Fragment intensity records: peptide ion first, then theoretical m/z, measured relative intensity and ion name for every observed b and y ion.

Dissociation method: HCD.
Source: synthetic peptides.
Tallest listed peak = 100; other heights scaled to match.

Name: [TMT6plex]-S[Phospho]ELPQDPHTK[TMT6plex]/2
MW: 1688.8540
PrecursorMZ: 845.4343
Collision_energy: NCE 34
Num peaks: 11
376.276 14 y1
397.169 5 b1
477.323 20 y2
526.211 6 b2
526.290 5 y7++
614.382 7 y3
639.295 14 b3
711.435 100 y4
826.462 3 y5
979.434 13 b6
1051.573 14 y7

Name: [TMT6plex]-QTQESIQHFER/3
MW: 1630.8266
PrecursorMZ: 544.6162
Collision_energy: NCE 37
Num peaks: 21
120.081 4 immonium F
175.119 42 y1
226.119 1 y3++
294.648 26 y4++
304.162 12 y2
358.229 24 b1
451.230 43 y3
458.735 5 y7++
459.276 29 b2
587.335 45 b3
588.289 71 y4
591.309 3 b8++
637.810 2 y10++
716.347 100 y5
729.365 1 b10++
803.410 65 b5
829.432 17 y6
916.464 33 y7
1044.552 11 b7
1045.506 13 y8
1274.612 2 y10

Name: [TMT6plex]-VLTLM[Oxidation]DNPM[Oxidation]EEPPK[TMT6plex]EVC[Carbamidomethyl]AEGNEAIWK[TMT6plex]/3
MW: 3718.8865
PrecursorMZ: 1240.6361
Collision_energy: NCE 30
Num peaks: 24
329.239 22 b1
376.276 19 y1
442.323 15 b2
543.370 15 b3
562.355 30 y2
656.454 15 b4
675.439 7 y3
746.476 11 y4
803.490 4 b5
918.517 22 b6
1032.560 22 b7
1045.061 7 y14++
1046.583 15 y7
1093.588 100 y15++
1108.073 4 b15++
1158.109 15 y16++
1175.626 7 y8
1222.630 4 y17++
1246.663 4 y9
1344.674 11 y19++
1401.696 7 y20++
1406.694 15 y10
1505.762 7 y11
1534.733 11 b11

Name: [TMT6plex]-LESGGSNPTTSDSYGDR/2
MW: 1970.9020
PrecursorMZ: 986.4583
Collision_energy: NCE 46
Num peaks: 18
175.119 100 y1
290.146 5 y2
343.254 52 b1
347.167 9 y3
472.297 50 b2
510.231 11 y4
559.329 17 b3
597.263 83 y5
616.350 17 b4
673.372 24 b5
712.290 6 y6
760.404 21 b6
799.322 5 y7
874.447 37 b7
900.369 4 y8
1001.417 2 y9
1098.470 7 y10
1500.620 1 y15

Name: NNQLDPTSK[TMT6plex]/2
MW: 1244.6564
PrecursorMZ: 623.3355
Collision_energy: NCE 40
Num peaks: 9
229.093 23 b2
331.208 6 y4++
357.152 27 b3
376.276 15 y1
463.308 19 y2
470.236 3 b4
564.355 10 y3
661.408 100 y4
776.435 19 y5

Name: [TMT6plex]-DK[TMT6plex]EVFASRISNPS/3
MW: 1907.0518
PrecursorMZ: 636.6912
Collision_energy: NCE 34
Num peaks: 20
106.050 5 y1
203.103 100 y2
317.146 5 y3
345.197 83 b1
351.731 8 b2++
416.252 64 b3++
465.787 41 b4++
539.321 31 b5++
574.839 27 b6++
618.355 15 b7++
673.363 5 y6
696.406 3 b8++
760.395 8 y7
782.438 32 y12++
796.464 10 b10++
831.432 20 y8
853.486 29 b11++
978.500 15 y9
1077.569 8 y10
1206.611 5 y11

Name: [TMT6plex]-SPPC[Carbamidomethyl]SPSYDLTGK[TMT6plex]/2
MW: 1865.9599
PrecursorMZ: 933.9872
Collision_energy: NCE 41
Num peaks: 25
317.202 100 b1
376.276 41 y1
414.255 7 b2
433.297 86 y2
534.345 78 y3
555.306 5 y8++
598.822 1 y9++
647.429 83 y4
671.338 15 b4
727.363 4 y11++
758.370 12 b5
762.456 35 y5
775.890 13 y12++
855.423 1 b6
925.519 18 y6
942.455 3 b7
1012.551 14 y7
1105.519 1 b8
1109.604 46 y8
1196.636 17 y9
1220.546 8 b9
1333.630 1 b10
1356.667 7 y10
1453.719 8 y11
1550.772 7 y12

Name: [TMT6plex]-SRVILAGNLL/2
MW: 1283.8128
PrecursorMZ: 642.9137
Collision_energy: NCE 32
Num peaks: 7
245.186 12 y2
399.774 8 b5++
435.292 8 b6++
463.803 4 b7++
520.824 100 b8++
577.366 71 b9++
1040.641 17 b8

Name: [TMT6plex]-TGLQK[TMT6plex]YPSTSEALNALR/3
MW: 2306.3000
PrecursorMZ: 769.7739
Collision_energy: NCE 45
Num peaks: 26
175.119 100 y1
288.203 11 y2
331.218 32 b1
359.240 13 y3
388.239 49 b2
493.824 46 b5++
501.323 50 b3
575.355 37 b6++
586.367 9 y5
623.882 2 b7++
629.382 48 b4
657.404 37 y6
667.398 10 b8++
717.922 7 b9++
761.438 10 b10++
786.447 8 y7
825.959 25 b11++
839.970 3 y13++
861.477 11 b12++
873.479 15 y8
974.527 10 y9
975.041 1 b14++
1061.559 14 y10
1149.703 5 b6
1158.611 53 y11
1321.675 13 y12

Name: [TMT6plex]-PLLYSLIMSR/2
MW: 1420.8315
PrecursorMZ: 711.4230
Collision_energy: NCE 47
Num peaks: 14
175.119 77 y1
262.151 18 y2
327.223 7 b1
393.191 16 y3
440.307 88 b2
506.276 15 y4
553.391 100 b3
619.360 12 y5
706.392 16 y6
716.454 47 b4
803.486 65 b5
869.455 18 y7
916.570 15 b6
982.539 10 y8

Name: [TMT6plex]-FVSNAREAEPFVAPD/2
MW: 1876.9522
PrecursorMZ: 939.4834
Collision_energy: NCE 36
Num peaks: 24
231.098 100 y2
302.135 19 y3
377.239 23 b1
476.307 12 b2
517.285 4 b7++
552.804 5 b8++
563.339 4 b3
617.325 43 b9++
645.324 2 y6
665.851 23 b10++
677.382 5 b4
739.385 100 b11++
748.419 6 b5
788.920 68 b12++
824.438 52 b13++
904.520 2 b6
1033.563 3 b7
1104.600 2 b8
1233.642 16 b9
1402.660 5 y13
1477.764 7 b11
1501.728 5 y14
1576.832 4 b12
1647.869 6 b13

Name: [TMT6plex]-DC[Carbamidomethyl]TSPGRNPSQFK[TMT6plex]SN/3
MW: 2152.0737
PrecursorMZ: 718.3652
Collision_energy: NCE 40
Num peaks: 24
133.061 11 y1
220.093 4 y2
345.197 100 b1
502.245 46 b7++
505.228 32 b2
518.785 7 y7++
559.267 26 b8++
577.351 28 y3
606.275 37 b3
651.309 6 b10++
682.368 8 y10++
693.307 93 b4
715.338 17 b11++
724.419 34 y4
730.894 18 y11++
788.872 5 b12++
824.934 7 y13++
847.382 20 b6
852.478 17 y5
904.949 25 y14++
939.510 16 y6
1003.483 6 b7
1036.562 38 y7
1150.605 11 y8

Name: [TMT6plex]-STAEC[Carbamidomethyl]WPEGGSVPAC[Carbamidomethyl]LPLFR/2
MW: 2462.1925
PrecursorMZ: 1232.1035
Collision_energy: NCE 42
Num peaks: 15
175.119 43 y1
317.202 55 b1
322.187 7 y2
418.250 71 b2
489.287 64 b3
532.324 40 y4
618.330 100 b4
645.408 9 y5
778.360 75 b5
805.439 8 y6
964.440 20 b6
973.529 29 y8
1072.597 5 y9
1273.672 14 y12
1499.767 15 y14

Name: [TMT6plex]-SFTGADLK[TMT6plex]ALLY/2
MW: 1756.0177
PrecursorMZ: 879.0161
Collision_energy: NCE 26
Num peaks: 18
317.202 4 b1
464.271 4 b2
565.318 5 b3
622.340 1 b4
639.877 12 b8++
675.395 17 b9++
693.377 3 b5
731.937 58 b10++
788.479 100 b11++
808.404 23 b6
836.544 4 y5
921.488 3 b7
949.628 18 y6
1064.655 3 y7
1135.692 2 y8
1192.714 6 y9
1293.762 5 y10
1440.830 4 y11